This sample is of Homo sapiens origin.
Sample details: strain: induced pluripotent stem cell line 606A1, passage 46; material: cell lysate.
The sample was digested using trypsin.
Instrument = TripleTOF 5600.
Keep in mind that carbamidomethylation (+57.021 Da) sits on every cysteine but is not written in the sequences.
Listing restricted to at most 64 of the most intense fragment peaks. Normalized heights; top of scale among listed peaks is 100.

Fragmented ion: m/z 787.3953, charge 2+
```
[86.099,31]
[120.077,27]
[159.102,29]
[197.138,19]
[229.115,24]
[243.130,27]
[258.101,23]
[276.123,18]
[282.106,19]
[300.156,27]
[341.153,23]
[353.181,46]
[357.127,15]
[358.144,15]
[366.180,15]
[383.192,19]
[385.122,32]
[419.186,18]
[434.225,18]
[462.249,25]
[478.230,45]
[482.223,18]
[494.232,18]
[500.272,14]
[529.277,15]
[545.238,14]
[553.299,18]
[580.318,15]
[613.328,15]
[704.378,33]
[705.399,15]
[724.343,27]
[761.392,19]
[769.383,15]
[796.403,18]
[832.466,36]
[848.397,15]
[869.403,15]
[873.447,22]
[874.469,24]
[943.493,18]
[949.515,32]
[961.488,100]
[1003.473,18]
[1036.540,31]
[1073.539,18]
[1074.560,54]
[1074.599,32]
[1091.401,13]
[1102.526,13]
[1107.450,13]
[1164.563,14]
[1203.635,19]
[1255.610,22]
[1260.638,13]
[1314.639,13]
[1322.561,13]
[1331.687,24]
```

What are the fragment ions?
478.230 = y4, 832.466 = y7 +QLL, 961.488 = y8 +E, 1074.560 = y9 +L, 1203.635 = y10 +E, 1331.687 = y11 +Q, 243.130 = b2 +EI, 613.328 = b5 +QEL, 943.493 = y8-H2O, 529.277 = y9-NH3++, 1314.639 = y11-NH3, 353.181 = b3-H2O, 482.223 = b4-H2O, 724.343 = b6-H2O, 86.099 = immonium L/I

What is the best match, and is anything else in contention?
EIQELEQLLSSER
Certainty: 0.90

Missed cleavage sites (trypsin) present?
No missed sites.

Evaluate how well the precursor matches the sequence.
A theoretical m/z of 787.4070 puts the error at -14.9 ppm.

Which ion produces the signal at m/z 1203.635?
That peak, m/z 1203.635, is y10: the last 10 residues (ELEQLLSSER), charge 1+.

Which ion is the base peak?
m/z 961.488 is due to y8, that is, the last 8 residues (EQLLSSER), charge 1+.